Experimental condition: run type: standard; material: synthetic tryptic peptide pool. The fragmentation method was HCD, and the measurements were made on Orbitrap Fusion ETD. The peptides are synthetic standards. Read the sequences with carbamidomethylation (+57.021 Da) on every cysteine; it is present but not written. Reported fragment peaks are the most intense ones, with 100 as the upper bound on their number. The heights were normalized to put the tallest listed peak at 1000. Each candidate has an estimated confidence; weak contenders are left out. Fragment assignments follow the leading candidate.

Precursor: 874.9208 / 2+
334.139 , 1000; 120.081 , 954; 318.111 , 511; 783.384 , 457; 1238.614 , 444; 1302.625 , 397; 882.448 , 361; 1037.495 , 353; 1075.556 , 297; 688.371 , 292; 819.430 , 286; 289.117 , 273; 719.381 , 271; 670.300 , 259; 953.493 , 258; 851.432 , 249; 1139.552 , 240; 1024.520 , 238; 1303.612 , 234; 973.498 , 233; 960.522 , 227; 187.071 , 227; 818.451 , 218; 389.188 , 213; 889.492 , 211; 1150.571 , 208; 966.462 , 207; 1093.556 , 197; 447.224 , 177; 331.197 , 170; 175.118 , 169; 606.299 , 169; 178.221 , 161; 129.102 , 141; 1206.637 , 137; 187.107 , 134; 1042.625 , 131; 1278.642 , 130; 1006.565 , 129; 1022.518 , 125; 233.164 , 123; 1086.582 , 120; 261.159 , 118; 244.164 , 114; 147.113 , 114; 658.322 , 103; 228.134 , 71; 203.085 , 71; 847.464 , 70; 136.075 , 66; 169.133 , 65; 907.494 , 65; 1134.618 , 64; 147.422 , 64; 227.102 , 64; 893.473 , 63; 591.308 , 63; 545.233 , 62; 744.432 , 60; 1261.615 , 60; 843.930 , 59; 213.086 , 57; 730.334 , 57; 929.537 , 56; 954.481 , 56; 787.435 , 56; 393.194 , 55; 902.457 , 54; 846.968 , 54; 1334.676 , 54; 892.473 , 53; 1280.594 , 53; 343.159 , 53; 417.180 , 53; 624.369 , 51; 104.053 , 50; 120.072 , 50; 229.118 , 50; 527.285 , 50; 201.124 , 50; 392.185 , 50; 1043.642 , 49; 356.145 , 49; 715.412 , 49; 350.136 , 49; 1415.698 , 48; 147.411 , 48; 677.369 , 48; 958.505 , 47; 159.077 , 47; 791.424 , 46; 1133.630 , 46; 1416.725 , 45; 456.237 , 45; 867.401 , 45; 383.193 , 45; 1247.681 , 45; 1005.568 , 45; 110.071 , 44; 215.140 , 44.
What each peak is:
| m/z | ion |
|---|---|
| 175.12 | y1 |
| 393.19 | y3 |
| 670.30 | y5 |
| 783.38 | y6 |
| 882.45 | y7 |
| 953.49 | y8 |
| 1024.52 | y9 |
| 1139.55 | y10 |
| 1302.63 | y11 |
| 1415.70 | y12 |
| 187.07 | b2 |
| 334.14 | b3 |
| 447.22 | b4 |
| 867.40 | b8 |
| 966.46 | b9 |
| 606.30 | y5-CH4SO |
| 719.38 | y6-CH4SO |
| 818.45 | y7-CH4SO |
| 889.49 | y8-CH4SO |
| 960.52 | y9-CH4SO |
| 1075.56 | y10-CH4SO |
| 1238.61 | y11-CH4SO |
| 159.08 | a2 |
| 350.14 | internal-YDA |
| 392.19 | internal-IYD |
| 104.05 | imm. M |
| 120.08 | imm. F |
| 136.08 | imm. Y |
| 954.48 | y8 M+1 |
| 1303.61 | y11 M+1 |
| 1416.73 | y12 M+1 |
Peptide call: DAFIYDAAVLNYM[+15.9949]AR [firm, 99%]
Modifications: oxidation on M13 | Calculated mass: 1747.8240 Da | Error: +1.8 ppm | Intensity explained: 51% | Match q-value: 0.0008 | Specificity: one end was not made by the enzyme